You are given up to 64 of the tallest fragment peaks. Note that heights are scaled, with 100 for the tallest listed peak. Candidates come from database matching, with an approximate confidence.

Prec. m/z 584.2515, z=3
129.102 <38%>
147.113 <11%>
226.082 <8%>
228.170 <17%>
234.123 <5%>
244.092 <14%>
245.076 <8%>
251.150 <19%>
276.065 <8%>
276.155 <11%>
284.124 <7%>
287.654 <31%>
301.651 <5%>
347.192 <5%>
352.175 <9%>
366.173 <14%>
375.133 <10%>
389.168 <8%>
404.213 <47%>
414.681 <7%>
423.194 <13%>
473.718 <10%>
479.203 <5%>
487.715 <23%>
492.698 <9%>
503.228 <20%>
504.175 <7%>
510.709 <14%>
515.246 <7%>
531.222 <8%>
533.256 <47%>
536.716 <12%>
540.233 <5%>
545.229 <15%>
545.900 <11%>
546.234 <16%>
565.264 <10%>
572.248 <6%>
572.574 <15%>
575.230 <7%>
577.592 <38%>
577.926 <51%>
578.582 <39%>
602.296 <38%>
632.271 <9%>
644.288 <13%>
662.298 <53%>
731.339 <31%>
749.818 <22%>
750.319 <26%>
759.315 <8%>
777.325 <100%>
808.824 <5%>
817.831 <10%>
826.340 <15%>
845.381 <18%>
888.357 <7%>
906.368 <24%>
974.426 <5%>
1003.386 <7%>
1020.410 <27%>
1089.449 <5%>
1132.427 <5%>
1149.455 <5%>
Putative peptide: VKDC[Carbamidomethyl]VENEDEEGAEK - almost certain
Modifications: carbamidomethylation on C4 | Theoretical neutral mass: 1749.7363 Da | Backbone bonds with an ion: 13 of 14 | Observed mass: 1749.733 Da | Stretches of unproven order: D3-C4
Explained peaks: 129.102 = y1-H2O, 147.113 = y1, 226.082 = int. EN-H2O, 228.170 = b2, 244.092 = int. EN, 245.076 = int. ED, 276.065 = int. DC[Carbamidomethyl], 276.155 = y2, 301.651 = b5 2+, 347.192 = y3, 366.173 = b6 2+, 375.133 = int. DC[Carbamidomethyl]V, 389.168 = y7 2+, 404.213 = y4, 414.681 = b7-NH3 2+, 423.194 = b7 2+, 479.203 = b8-NH3 2+, 487.715 = b8 2+, 503.228 = b4, 504.175 = int. DC[Carbamidomethyl]VE, 510.709 = y9 2+, 515.246 = y5-H2O, 533.256 = y5, 536.716 = b9-NH3 2+, 545.229 = b9 2+, 575.230 = y10 2+, 578.582 = parent-NH3 3+, 602.296 = b5, 644.288 = y6-H2O, 662.298 = y6, 731.339 = b6, 759.315 = y7-H2O, 777.325 = y7, 817.831 = y14-NH3 2+, 826.340 = y14 2+, 845.381 = b7, 888.357 = y8-H2O, 906.368 = y8, 974.426 = b8, 1003.386 = y9-NH3, 1020.410 = y9, 1089.449 = b9, 1132.427 = y10-NH3, 1149.455 = y10

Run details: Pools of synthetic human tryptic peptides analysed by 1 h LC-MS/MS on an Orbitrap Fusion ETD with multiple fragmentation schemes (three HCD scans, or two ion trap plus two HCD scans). The sample: run type: standard. Acquired with HCD fragmentation. The sample consists of synthetic peptides.